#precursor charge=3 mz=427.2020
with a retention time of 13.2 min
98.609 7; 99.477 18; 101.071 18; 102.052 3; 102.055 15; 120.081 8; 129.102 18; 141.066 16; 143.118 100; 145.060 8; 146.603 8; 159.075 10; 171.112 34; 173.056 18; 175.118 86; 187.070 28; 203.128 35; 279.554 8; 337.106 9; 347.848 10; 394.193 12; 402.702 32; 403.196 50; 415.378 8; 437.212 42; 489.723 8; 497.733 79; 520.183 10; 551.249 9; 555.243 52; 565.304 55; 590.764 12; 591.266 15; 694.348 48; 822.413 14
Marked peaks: 175.12 [y1 +R], 437.21 [y3 +FD], 565.30 [y4 +K], 694.35 [y5 +E], 822.41 [y6 +Q], 497.73 [y8²⁺ +GD], 555.24 [y9²⁺ +D], 590.76 [y10²⁺ +A], 171.11 [b2 +VA], 402.70 [y6-H2O²⁺], 403.20 [y6-NH3²⁺], 143.12 [a2], 145.06 [int. DG-CO], 159.08 [int. AD-CO], 173.06 [int. DG], 187.07 [int. AD], 101.07 [Imm-Q], 102.06 [Imm-E], 120.08 [Imm-F], 591.27 [y10²⁺ M+1]
ID: VADGDQEKFDR (confidence 0.99)
PTMs: none; Theoretical neutral mass: 1278.5840 Da; Precursor mass error: +0.1 ppm; Intensity explained: 80%; Cleavages seen: 8 of 10; Precursor neutral mass: 1278.584 Da; Residues the ladder does not order: G4-D5, F9-D10

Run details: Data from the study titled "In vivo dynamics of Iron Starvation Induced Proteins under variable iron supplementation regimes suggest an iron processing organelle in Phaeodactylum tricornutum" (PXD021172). The specimen is from Phaeodactylum tricornutum. The sample: material: cells. Enzyme used for proteolysis: trypsin. Acquisition instrument: Q Exactive Plus.